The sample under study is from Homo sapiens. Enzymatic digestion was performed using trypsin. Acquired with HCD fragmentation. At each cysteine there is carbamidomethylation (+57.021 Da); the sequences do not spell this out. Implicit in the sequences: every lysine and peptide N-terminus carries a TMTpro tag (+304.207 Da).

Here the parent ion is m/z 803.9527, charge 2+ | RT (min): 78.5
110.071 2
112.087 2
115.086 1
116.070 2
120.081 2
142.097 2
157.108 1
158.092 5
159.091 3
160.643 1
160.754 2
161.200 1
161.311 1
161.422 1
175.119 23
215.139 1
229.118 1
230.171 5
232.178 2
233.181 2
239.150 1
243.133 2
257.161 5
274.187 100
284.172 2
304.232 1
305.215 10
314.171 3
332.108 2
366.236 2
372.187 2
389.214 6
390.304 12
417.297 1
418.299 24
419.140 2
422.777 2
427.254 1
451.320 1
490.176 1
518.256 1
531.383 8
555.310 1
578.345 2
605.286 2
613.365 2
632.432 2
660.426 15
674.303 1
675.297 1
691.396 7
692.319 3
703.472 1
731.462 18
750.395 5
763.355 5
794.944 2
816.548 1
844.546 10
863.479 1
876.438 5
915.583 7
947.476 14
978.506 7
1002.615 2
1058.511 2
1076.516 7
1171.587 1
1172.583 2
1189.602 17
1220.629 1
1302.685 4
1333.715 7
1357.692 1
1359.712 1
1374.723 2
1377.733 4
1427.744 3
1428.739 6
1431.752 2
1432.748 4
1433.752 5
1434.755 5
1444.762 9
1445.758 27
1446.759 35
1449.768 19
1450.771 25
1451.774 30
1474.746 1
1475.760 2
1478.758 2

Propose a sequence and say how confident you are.
ILEALASSEDVR
Confidence: 99%

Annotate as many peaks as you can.
Imm-R-NH3 = 112.087, y1-H2O+ = 157.108, y1-NH3+ = 158.092, y1+ = 175.119, LE-CO internal = 215.139, LE internal = 243.133, y2-NH3+ = 257.161, y2+ = 274.187, tag ion = 305.215, LEA internal = 314.171, SED internal = 332.108, y3-NH3+ = 372.187, y3+ = 389.214, a1+ = 390.304, b1+ = 418.299, SSED internal = 419.140, LEAL internal = 427.254, y4+ = 518.256, b2+ = 531.383, y5+ = 605.286, a3+ = 632.432, b3+ = 660.426, y6-H2O+ = 674.303, y6-NH3+ = 675.297, y6+ = 692.319, b4+ = 731.462, y7+ = 763.355, parent-H2O++ = 794.944, a5+ = 816.548, b5+ = 844.546, y8+ = 876.438, b6+ = 915.583, y9+ = 947.476, b7+ = 1002.615, y10-H2O+ = 1058.511, y10+ = 1076.516, y11-H2O+ = 1171.587, y11-NH3+ = 1172.583, y11+ = 1189.602, b10+ = 1333.715

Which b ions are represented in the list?
b1, b2, b3, b4, b5, b6, b7 and b10.

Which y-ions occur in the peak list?
y1, y2, y3, y4, y5, y6, y7, y8, y9, y10 and y11.

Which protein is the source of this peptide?
Leucyl-cystinyl aminopeptidase (LNPEP, Q9UIQ6), residues 893 to 904.